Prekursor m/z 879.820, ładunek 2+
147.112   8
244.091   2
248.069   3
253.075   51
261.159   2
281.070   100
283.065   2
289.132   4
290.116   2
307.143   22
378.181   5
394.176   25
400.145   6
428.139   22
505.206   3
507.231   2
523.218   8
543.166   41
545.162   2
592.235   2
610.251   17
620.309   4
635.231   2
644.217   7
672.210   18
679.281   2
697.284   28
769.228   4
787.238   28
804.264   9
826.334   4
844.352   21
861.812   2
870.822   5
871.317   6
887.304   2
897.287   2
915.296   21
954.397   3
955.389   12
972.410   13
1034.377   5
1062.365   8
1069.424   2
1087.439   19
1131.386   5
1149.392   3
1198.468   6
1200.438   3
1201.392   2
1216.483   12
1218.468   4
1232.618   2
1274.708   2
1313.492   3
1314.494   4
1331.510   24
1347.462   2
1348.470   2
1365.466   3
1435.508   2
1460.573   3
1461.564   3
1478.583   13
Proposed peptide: C(pyrocam)HFDEDQFSSESC(cam)K
ID confidence: 75%
Next best: none
Annotation:
b2: 281.070
a2: 253.075
b4: 543.166
y6: 697.284
b6: 787.238
y3: 394.176
y11: 1331.510
b3: 428.139
y2: 307.143
b7: 915.296
y7: 844.352
y9: 1087.439
b5: 672.210
y5: 610.251
y12: 1478.583
y8: 972.410
y8-NH3: 955.389
y10: 1216.483
b8: 1062.365
y4: 523.218
y1: 147.112
a5: 644.217
y10-H2O: 1198.468
p-NH3++: 871.317
a3: 400.145
b9-H2O: 1131.386
p-H2O++: 870.822
y2-H2O: 289.132
b6-H2O: 769.228
y11-NH3: 1314.494
y7-H2O: 826.334
y4-H2O: 505.206
b9: 1149.392
y8-H2O: 954.397
internal SC(cam): 248.069
y12-NH3: 1461.564
y12-H2O: 1460.573
b11: 1365.466
y11-H2O: 1313.492
a7: 887.304
y6-H2O: 679.281
b7-H2O: 897.287
b11-H2O 13C: 1348.470
internal DQ: 244.091
y9-H2O: 1069.424
y5-H2O: 592.235
b11-H2O: 1347.462
y2-NH3: 290.116

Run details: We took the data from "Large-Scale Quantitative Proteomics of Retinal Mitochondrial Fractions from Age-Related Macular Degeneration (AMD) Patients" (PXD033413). organism=Homo sapiens. Conditions of this sample: material: retinal pigment epithelium, organelle-enriched fraction; clinical group: no AMD (Minnesota Grading System stage 1). The proteins had been digested by trypsin. What were the spectra measured on? Orbitrap Fusion Lumos.